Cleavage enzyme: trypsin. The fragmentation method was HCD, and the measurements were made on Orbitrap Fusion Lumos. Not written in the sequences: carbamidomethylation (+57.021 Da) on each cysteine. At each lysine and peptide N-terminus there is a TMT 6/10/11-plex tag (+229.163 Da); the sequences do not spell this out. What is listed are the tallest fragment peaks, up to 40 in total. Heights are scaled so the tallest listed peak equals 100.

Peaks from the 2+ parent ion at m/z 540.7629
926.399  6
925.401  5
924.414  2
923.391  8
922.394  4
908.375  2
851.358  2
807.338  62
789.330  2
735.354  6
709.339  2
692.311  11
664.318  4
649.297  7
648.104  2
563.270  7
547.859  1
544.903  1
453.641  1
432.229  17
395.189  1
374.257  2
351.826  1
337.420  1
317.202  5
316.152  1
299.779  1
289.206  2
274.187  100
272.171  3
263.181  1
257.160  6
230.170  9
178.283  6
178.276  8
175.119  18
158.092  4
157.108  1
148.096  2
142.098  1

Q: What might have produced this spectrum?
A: SDMEDVR - very strong, 99%

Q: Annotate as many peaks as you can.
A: 157.108 [y1-H2O] | 158.092 [y1-NH3] | 175.119 [y1] | 230.170 [whole tag] | 257.160 [y2-NH3] | 274.187 [y2] | 289.206 [a1] | 317.202 [b1] | 432.229 [b2] | 563.270 [b3] | 649.297 [y5] | 664.318 [a4] | 692.311 [b4] | 789.330 [b5-H2O] | 807.338 [b5]